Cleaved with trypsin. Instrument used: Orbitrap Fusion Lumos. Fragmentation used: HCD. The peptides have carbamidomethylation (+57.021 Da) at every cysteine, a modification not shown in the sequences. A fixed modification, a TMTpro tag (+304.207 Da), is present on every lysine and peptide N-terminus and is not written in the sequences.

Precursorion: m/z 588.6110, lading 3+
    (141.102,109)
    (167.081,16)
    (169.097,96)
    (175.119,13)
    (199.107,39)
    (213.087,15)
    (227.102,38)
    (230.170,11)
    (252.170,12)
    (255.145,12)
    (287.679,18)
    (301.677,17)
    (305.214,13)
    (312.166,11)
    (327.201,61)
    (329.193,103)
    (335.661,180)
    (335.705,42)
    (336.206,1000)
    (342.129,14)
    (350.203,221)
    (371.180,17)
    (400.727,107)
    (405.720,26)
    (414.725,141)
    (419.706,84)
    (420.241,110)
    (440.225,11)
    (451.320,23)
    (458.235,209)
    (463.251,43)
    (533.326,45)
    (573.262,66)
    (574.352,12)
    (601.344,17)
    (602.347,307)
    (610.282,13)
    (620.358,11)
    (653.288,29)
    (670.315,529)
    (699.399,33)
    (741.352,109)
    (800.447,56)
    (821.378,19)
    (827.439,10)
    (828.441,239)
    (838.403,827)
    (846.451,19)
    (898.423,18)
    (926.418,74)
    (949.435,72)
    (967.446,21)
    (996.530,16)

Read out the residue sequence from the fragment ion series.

With m/z 588.6110 and charge 3+, the precursor has a neutral mass of 1762.811 Da.

y series, C-terminal end first, starting from the mass of water plus a proton (19.018):
y1 175.119: +156.101 = R
y3 329.193: +154.074 = maybe G + P; order not shown
y4 458.235: +129.042 = E
y5 573.262: +115.027 = D
y6 670.315: +97.053 = P
y7 741.352: +71.037 = A
y8 838.403: +97.051 = P
y9 967.446: +129.043 = E
Difference between MH+ and the last y ion: 796.37 = residues left unassigned

b ions in order from the N-terminus, measured from a proton (1.007):
b1 420.241: +419.234 = D with the terminal +304.21
b2 533.326: +113.085 = L/I
b? 926.418: +393.092 = residues left unassigned

The complement of y 967.446 lies 264.05 from b 533.326: residues left unassigned

Putting the steps together: DL[264.05 Da]EPAPDE[154.074 Da]R. This is not a full sequence. Leu and Ile weigh the same, so both are written L.

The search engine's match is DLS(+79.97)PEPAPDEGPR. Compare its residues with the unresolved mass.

- S(+79.97)P: calculated 264.051, observed 264.05
- GP: calculated 154.074, observed 154.074
Peptide mass: 1762.810 Da (calculated).

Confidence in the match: confident
Explained peaks: y1 (175.119), y3 (329.193), y4 (458.235), y5 (573.262), y6 (670.315), y6++ (335.661), y7 (741.352), y7++ (371.180), y8 (838.403), y8++ (419.706), y9 (967.446), b1 (420.241), b2 (533.326), b5 (926.418), y2-NH3 (255.145), y3-NH3 (312.166), y4-H2O (440.225), y6-NH3 (653.288), y8-NH3 (821.378), y9-H2O (949.435), b3-H3PO4 (602.347), b4-H3PO4 (699.399), b5-H3PO4 (828.441), b7-H3PO4 (996.530), a5 (898.423), int(PA-CO) (141.102), int(PA) (169.097), int(PE-CO) (199.107), int(PD) (213.087), int(PE) (227.102), int(PDE) (342.129), intact tag (305.214)